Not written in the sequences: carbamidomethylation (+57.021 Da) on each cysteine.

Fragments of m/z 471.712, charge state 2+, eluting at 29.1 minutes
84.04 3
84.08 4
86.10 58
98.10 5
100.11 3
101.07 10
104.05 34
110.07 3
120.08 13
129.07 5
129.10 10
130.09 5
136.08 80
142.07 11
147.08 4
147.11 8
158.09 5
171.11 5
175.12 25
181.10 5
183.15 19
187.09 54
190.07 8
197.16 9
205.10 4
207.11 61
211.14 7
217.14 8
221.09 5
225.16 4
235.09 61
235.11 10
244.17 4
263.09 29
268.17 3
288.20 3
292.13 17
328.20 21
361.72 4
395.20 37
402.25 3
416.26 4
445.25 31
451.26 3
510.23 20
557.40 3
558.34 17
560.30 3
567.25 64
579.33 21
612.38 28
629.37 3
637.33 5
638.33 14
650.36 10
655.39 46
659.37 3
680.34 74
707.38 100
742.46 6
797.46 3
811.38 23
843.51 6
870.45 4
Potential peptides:
  MMIGN[Deamidated]GYR: 99%
PTMs: deamidation on N5
Elemental formula: C39H63N11O12S2
Monoisotopic mass: 941.4099 Da
Explained intensity: 45%
Bonds covered: 6 of 7
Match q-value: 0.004
Neutral mass: 941.409 Da
Order taken from the database: G6-Y7
Annotated peaks: {"y1 +R": 175.12, "y3 +GY": 395.20, "y4 +N[Deamidated]": 510.23, "y5 +G": 567.25, "y6 +I": 680.34, "y7 +M": 811.38, "b2 +MM": 263.09, "y1-17": 158.09, "a2": 235.09, "int IG": 171.11, "int GY": 221.09, "imm L/I": 86.10, "imm M": 104.05, "imm Y": 136.08}

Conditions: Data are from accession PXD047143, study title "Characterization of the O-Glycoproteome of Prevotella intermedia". The sample material stems from Prevotella intermedia ATCC 25611 = DSM 20706. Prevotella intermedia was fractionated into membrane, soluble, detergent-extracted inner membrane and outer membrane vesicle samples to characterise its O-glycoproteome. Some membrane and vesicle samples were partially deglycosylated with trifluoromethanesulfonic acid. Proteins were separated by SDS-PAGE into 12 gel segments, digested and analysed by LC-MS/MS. Conditions of this sample: strain: ATCC 25611. Protein cleavage by trypsin. MS used: Orbitrap Fusion Lumos.